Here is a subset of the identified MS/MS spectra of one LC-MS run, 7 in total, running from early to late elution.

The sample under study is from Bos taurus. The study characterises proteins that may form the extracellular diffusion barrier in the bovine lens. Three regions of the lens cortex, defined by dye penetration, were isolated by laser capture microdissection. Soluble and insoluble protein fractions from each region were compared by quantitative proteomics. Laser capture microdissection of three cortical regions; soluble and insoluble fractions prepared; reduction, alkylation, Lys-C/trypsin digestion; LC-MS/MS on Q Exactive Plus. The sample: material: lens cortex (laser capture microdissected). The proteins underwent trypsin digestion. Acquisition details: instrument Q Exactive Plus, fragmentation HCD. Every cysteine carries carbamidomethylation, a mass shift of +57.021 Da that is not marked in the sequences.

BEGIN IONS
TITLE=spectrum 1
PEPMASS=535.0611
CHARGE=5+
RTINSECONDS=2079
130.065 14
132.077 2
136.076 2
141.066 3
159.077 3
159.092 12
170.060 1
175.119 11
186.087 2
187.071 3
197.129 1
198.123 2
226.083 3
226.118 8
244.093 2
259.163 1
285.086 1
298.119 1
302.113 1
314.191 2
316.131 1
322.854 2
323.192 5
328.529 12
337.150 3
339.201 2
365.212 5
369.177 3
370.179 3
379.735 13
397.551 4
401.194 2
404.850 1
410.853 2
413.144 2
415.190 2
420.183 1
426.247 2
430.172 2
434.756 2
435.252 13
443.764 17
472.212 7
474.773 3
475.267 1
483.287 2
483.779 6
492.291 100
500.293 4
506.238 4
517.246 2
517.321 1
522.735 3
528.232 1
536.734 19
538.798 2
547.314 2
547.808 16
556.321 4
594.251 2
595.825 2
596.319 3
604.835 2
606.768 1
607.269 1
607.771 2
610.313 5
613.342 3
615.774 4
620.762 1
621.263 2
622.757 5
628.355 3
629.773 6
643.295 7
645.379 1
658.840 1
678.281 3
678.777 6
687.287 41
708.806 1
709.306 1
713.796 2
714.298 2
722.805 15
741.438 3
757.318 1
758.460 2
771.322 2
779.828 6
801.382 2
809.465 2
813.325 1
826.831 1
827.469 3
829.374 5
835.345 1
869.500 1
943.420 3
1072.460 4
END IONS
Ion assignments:
- y1, 175.119
- y4, 517.321
- y4²⁺, 259.163
- y5, 645.379
- y5²⁺, 323.192
- y6, 758.460
- y6²⁺, 379.735
- y7²⁺, 443.764
- y8²⁺, 492.291
- y8³⁺, 328.529
- y9²⁺, 556.321
- y10²⁺, 613.342
- b2, 187.071
- b4, 506.238
- b5, 643.295
- b6, 829.374
- b6²⁺, 415.190
- b7, 943.420
- b7²⁺, 472.212
- b8, 1072.460
- b8²⁺, 536.734
- b9²⁺, 629.773
- b9³⁺, 420.183
- b10²⁺, 687.287
- b11²⁺, 722.805
- b12²⁺, 779.828
- y2-NH3, 314.191
- y4-NH3, 500.293
- y5-NH3, 628.355
- y6-NH3, 741.438
- y7-NH3, 869.500
- y7-H2O²⁺, 434.756
- y7-NH3²⁺, 435.252
- y8-H2O²⁺, 483.287
- y8-NH3²⁺, 483.779
- y9-H2O²⁺, 547.314
- y9-NH3²⁺, 547.808
- b9-H2O²⁺, 620.762
- b9-NH3²⁺, 621.263
- b10-H2O²⁺, 678.281
- b10-NH3²⁺, 678.777
- b11-H2O²⁺, 713.796
- b11-NH3²⁺, 714.298
- b13-NH3²⁺, 835.345
- a2, 159.077
- a6, 801.382
- int. AN, 186.087
- int. QP-CO, 198.123
- int. NE-H2O, 226.083
- int. QP, 226.118
- int. NE, 244.093
- int. EW-H2O, 298.119
- int. WD, 302.113
- int. EW, 316.131
- int. PQL, 339.201
- int. WNE, 430.172
- imm(Y), 136.076
- imm(W), 159.092
Potential peptides:
1) GEYRHWNEWDANQPQLQSVRR isolated at M+2 [99%]
Taxon: Bos taurus
Stretches of unproven order: G1-E2, Y3-R4, S18-R20

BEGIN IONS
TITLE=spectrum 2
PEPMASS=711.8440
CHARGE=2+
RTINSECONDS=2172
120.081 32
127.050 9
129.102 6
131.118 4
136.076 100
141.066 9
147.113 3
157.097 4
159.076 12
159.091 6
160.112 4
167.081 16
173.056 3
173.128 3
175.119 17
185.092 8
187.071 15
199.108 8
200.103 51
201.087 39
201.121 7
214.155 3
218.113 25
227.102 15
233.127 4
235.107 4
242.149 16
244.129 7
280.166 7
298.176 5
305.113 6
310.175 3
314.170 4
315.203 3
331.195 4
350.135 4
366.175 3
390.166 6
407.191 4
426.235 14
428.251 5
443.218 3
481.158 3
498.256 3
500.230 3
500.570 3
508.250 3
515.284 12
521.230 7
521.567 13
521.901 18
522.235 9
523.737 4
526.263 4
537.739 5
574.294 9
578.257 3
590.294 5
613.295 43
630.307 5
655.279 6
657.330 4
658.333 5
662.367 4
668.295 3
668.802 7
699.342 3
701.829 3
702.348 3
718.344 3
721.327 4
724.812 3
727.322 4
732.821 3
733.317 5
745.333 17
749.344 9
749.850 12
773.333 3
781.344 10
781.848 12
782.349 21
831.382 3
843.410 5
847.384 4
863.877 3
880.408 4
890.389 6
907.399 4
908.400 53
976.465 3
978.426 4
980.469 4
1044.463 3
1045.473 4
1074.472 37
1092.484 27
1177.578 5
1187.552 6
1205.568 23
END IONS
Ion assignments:
- y2, 218.113
- y3, 331.195
- b4, 428.251
- b5, 515.284
- b6, 630.307
- b7, 745.333
- b8, 908.400
- b10, 1092.484
- b11, 1205.568
- y2-H2O, 200.103
- y2-NH3, 201.087
- y3-NH3, 314.170
- b5-NH3, 498.256
- b7-H2O, 727.322
- b8-H2O, 890.389
- b10-H2O, 1074.472
- b10-H2O²⁺, 537.739
- b11-H2O, 1187.552
- a8, 880.408
- a11, 1177.578
- int. PS-CO, 157.097
- int. GE-CO, 159.076
- int. PS-H2O, 167.081
- int. LS-CO, 173.128
- int. PS, 185.092
- int. GE, 187.071
- int. LS, 201.121
- int. LQ-CO, 214.155
- int. LQ, 242.149
- int. PSL-H2O, 280.166
- int. PSL, 298.176
- int. PSLQ, 426.235
- int. SDDY, 481.158
- imm(Y), 136.076
Potential peptides:
1) KGELSDDYPSLQA [99%]
Taxon: Bos taurus
Stretches of unproven order: K1-L4, P9-S10, Q12-A13

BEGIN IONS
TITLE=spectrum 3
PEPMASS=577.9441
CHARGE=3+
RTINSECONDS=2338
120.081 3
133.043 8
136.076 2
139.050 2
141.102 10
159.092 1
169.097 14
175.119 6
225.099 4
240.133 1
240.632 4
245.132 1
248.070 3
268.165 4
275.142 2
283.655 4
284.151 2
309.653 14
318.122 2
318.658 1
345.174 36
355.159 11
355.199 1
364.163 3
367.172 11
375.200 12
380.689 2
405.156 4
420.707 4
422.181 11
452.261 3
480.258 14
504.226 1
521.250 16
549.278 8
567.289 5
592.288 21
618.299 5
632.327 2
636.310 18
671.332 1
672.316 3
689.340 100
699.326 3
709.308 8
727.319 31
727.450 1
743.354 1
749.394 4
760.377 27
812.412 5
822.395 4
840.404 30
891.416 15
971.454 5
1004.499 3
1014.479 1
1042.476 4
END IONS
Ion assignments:
- y1, 175.119
- y3, 422.181
- y4, 521.250
- y5, 592.288
- y6, 689.340
- y6²⁺, 345.174
- y7, 760.377
- y7²⁺, 380.689
- y8, 891.416
- y9, 1004.499
- b2, 225.099
- b4, 367.172
- b5, 480.258
- b5²⁺, 240.632
- b6, 567.289
- b6²⁺, 284.151
- b7, 727.319
- b7²⁺, 364.163
- b8, 840.404
- b8²⁺, 420.707
- b10, 1042.476
- y2-NH3, 318.122
- y3-NH3, 405.156
- y4-NH3, 504.226
- y6-H2O, 671.332
- y6-NH3, 672.316
- y7-NH3, 743.354
- b6-H2O, 549.278
- b6-H2O²⁺, 275.142
- b7-H2O, 709.308
- b7-H2O²⁺, 355.159
- b8-H2O, 822.395
- a5, 452.261
- a7, 699.326
- a8, 812.412
- int. AP-CO, 141.102
- int. AP, 169.097
- int. APA, 240.133
- int. LM, 245.132
- int. SC, 248.070
- int. PAV, 268.165
- int. PAVS, 355.199
- imm(C(cam)), 133.043
Potential peptides:
1) HSAALSCLMAPAVSCR isolated at M+1 [99%]
Taxon: Bos taurus
Stretches of unproven order: H1-S2, S14-C15

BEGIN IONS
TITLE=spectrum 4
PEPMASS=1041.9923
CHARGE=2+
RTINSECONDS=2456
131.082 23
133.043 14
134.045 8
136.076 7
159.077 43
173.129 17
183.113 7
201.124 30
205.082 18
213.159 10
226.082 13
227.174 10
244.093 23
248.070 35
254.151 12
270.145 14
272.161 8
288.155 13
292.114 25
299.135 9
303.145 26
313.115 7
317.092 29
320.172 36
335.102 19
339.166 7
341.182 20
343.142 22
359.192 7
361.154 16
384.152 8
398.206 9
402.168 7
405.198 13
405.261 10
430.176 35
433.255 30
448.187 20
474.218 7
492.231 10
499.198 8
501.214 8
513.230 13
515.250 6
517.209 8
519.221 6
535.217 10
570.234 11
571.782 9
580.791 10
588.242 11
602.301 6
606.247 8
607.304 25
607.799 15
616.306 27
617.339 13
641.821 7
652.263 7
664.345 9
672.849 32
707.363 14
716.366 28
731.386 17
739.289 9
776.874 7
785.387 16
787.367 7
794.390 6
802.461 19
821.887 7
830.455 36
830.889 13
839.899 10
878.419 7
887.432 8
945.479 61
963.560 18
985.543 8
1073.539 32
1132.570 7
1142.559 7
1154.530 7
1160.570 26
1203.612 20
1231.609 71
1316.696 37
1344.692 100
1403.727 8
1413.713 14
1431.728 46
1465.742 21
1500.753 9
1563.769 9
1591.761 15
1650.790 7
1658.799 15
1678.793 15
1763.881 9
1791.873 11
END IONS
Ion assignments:
- y1, 134.045
- y2, 205.082
- y3, 292.114
- y4, 405.198
- y5, 492.231
- y6, 652.263
- y7, 739.289
- b2, 320.172
- b3, 433.255
- b5, 617.339
- b6, 731.386
- b7, 830.455
- b8, 945.479
- b9, 1073.539
- b10, 1160.570
- b10²⁺, 580.791
- b11, 1231.609
- b11²⁺, 616.306
- b12, 1344.692
- b12²⁺, 672.849
- b13, 1431.728
- b13²⁺, 716.366
- b14, 1591.761
- b15, 1678.793
- b15²⁺, 839.899
- b16, 1791.873
- y5-H2O, 474.218
- b2-NH3, 303.145
- b10-H2O, 1142.559
- b10-H2O²⁺, 571.782
- b11-H2O²⁺, 607.304
- b11-NH3²⁺, 607.799
- b12-NH3²⁺, 664.345
- b13-H2O, 1413.713
- b13-H2O²⁺, 707.363
- b14-H2O²⁺, 787.367
- b15-H2O²⁺, 830.889
- b16-H2O²⁺, 887.432
- a3, 405.261
- a7, 802.461
- a10, 1132.570
- a11, 1203.612
- a12, 1316.696
- a13, 1403.727
- a14, 1563.769
- a15, 1650.790
- a16, 1763.881
- int. SA-CO, 131.082
- int. SA, 159.077
- int. LS-CO, 173.129
- int. LS-H2O, 183.113
- int. LS, 201.124
- int. DQ, 244.093
- int. SC, 248.070
- int. SAL-H2O, 254.151
- int. SLS-H2O, 270.145
- int. SAL, 272.161
- int. SLS, 288.155
- int. PSN, 299.135
- int. SCS-H2O, 317.092
- int. SCS, 335.102
- int. LSC-H2O, 343.142
- int. SALS, 359.192
- int. LSC, 361.154
- int. PSNV, 398.206
- int. LSCS, 448.187
- int. PSNVD, 513.230
- imm(C(cam)), 133.043
- imm(Y), 136.076
Potential peptides:
1) YRLPSNVDQSALSCSLSAD [99%]
Taxon: Bos taurus
Stretches of unproven order: Y1-R2, P4-S5

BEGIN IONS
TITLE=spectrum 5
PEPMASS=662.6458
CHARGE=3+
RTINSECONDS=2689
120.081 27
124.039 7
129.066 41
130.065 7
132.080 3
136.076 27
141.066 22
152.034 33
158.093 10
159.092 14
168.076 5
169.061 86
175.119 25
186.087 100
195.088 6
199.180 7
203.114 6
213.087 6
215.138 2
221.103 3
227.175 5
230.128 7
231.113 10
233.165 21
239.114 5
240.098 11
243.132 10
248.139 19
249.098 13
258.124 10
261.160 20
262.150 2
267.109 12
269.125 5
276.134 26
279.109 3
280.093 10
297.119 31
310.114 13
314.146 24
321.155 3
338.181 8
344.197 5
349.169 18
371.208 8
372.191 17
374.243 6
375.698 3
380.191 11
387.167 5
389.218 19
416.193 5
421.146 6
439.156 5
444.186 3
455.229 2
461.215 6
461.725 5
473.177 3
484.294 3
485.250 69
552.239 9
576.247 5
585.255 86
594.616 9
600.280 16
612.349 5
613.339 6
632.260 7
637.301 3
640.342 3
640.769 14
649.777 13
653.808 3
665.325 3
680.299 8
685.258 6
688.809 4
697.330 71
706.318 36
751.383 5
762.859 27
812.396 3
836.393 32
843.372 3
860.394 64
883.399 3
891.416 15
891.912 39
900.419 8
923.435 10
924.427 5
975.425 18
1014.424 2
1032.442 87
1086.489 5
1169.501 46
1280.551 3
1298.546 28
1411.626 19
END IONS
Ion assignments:
- y1, 175.119
- y2, 338.181
- y3, 485.250
- y3²⁺, 243.132
- y4, 600.280
- y5, 697.330
- y5²⁺, 349.169
- y6, 860.394
- y7, 975.425
- y8, 1032.442
- y9, 1169.501
- y9²⁺, 585.255
- y10, 1298.546
- y10²⁺, 649.777
- y11, 1411.626
- y11²⁺, 706.318
- y12²⁺, 762.859
- y13²⁺, 836.393
- y14²⁺, 900.419
- b2, 186.087
- b3, 314.146
- b4, 461.215
- y2-NH3, 321.155
- y5-NH3, 680.299
- y6-NH3, 843.372
- y8-H2O, 1014.424
- y9-H2O²⁺, 576.247
- y10-H2O²⁺, 640.769
- y14-H2O²⁺, 891.416
- y14-NH3²⁺, 891.912
- b2-H2O, 168.076
- b2-NH3, 169.061
- b3-NH3, 297.119
- b4-NH3, 444.186
- a2, 158.093
- int. HG, 195.088
- int. IL-CO, 199.180
- int. PD, 213.087
- int. IL, 227.175
- int. FI-CO, 233.165
- int. EH-CO, 239.114
- int. QF-CO, 248.139
- int. EH-H2O, 249.098
- int. FI, 261.160
- int. EH, 267.109
- int. QF, 276.134
- int. HGD, 310.114
- int. FIL, 374.243
- int. LEH, 380.191
- int. QFI, 389.218
- int. EHGD, 439.156
- int. HGDY, 473.177
- imm(F), 120.081
- imm(Y), 136.076
Potential peptides:
1) GQQFILEHGDYPDFYR isolated at M+1 [99%]
Taxon: Bos taurus
Stretches of unproven order: G1-Q2

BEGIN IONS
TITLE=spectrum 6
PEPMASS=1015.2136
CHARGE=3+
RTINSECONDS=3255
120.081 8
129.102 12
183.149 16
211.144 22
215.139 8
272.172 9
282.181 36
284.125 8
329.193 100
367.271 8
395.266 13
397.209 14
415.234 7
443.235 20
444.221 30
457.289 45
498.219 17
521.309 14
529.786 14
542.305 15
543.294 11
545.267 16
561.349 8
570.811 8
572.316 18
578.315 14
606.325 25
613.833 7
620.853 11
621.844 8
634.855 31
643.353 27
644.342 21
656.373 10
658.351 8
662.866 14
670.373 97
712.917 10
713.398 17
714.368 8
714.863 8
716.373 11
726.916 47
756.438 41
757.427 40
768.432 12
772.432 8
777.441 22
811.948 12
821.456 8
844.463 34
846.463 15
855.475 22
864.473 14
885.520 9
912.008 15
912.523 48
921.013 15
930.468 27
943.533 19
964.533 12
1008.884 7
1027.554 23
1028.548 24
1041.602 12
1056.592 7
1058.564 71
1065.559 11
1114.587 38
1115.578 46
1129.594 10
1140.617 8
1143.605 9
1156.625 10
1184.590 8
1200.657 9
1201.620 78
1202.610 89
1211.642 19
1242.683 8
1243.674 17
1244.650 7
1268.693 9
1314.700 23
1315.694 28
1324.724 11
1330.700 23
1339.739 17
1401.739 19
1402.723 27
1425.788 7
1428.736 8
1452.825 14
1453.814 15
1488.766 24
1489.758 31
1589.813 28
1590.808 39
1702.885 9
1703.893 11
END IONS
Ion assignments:
- y2, 272.172
- y3, 329.193
- y4, 443.235
- y5, 542.305
- y6, 643.353
- y7, 756.438
- y9, 912.523
- y10, 1027.554
- y11, 1114.587
- y12, 1201.620
- y13, 1314.700
- y14, 1401.739
- y15, 1488.766
- y16, 1589.813
- y17, 1702.885
- b4, 561.349
- b7, 844.463
- b8, 943.533
- b9, 1058.564
- b9²⁺, 529.786
- b10²⁺, 578.315
- b11, 1268.693
- b11²⁺, 634.855
- b12, 1339.739
- b12²⁺, 670.373
- b13, 1452.825
- b13²⁺, 726.916
- b14²⁺, 777.441
- b16²⁺, 864.473
- b17²⁺, 921.013
- b18²⁺, 964.533
- b20²⁺, 1065.559
- b22²⁺, 1143.605
- y12-NH3, 1184.590
- b14-H2O²⁺, 768.432
- b15-H2O²⁺, 811.948
- b17-H2O²⁺, 912.008
- int. IP-CO, 183.149
- int. IP, 211.144
- int. IT, 215.139
- int. IPA, 282.181
- int. PAD, 284.125
- int. PLAI, 395.266
- int. IPAD, 397.209
- int. PADVD, 498.219
- y10 iso1, 1028.548
- y13 iso1, 1315.694
- y15 iso1, 1489.758
- y16 iso1, 1590.808
- y17 iso1, 1703.893
Potential peptides:
1) KYRIPADVDPLAITSSLSSDGVLTVNGPR isolated at M+2 [99%]
Taxon: Bos taurus
Stretches of unproven order: K1-I4, P5-D7, G21-V22, P28-R29

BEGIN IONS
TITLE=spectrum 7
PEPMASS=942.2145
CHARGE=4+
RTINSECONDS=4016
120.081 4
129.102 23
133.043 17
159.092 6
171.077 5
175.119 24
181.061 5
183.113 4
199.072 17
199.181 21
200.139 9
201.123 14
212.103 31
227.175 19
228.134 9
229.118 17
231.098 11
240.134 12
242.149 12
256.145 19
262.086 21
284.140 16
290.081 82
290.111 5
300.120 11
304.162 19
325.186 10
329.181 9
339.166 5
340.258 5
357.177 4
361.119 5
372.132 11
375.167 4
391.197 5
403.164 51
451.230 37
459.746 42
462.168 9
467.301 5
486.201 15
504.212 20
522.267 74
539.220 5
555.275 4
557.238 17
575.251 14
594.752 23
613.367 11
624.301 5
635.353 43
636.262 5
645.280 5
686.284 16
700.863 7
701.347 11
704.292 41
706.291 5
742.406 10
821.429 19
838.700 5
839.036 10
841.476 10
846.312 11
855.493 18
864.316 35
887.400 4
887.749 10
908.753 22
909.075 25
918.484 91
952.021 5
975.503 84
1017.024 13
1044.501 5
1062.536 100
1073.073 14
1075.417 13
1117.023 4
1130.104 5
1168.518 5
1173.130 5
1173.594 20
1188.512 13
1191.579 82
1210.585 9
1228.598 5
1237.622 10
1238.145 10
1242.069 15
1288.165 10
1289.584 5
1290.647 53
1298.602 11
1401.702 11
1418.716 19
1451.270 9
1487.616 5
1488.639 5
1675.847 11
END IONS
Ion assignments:
- y1, 175.119
- y2, 304.162
- y3, 451.230
- y4, 522.267
- y5, 635.353
- y6, 821.429
- y7, 918.484
- y7²⁺, 459.746
- y8, 975.503
- y9, 1062.536
- y10, 1191.579
- y11, 1290.647
- y12, 1418.716
- y15, 1675.847
- y19²⁺, 1073.073
- y21²⁺, 1173.130
- y23²⁺, 1288.165
- b2, 290.081
- b3, 403.164
- b4, 504.212
- b5, 575.251
- b6, 704.292
- b7, 864.316
- b9, 1075.417
- b10, 1188.512
- b18²⁺, 1044.501
- y12-NH3²⁺, 701.347
- b4-H2O, 486.201
- b5-H2O, 557.238
- b6-H2O, 686.284
- b7-H2O, 846.312
- b13-H2O, 1487.616
- b22-NH3²⁺, 1228.598
- a1, 133.043
- a2, 262.086
- a3, 375.167
- int. SL-H2O, 183.113
- int. LL-CO, 199.181
- int. NL-CO, 200.139
- int. SL, 201.123
- int. PN, 212.103
- int. LL, 227.175
- int. NL, 228.134
- int. VE, 229.118
- int. TE, 231.098
- int. IQ, 242.149
- int. PW-CO, 256.145
- int. PW, 284.140
- int. PNL, 325.186
- int. NLT, 329.181
- int. QVE-H2O, 339.166
- int. QVE, 357.177
- int. AEC, 361.119
- int. CPN, 372.132
- int. TAEC, 462.168
- int. PNLTE, 555.275
- imm(F), 120.081
- imm(W), 159.092
Potential peptides:
1) CELTAECPNLTESLLEKVGSIQVESGPWLAFER isolated at M+3 [98%]
Taxon: Bos taurus
Stretches of unproven order: C1-E2, P8-N9, T11-E12, S13-L14, L15-V18, G19-I21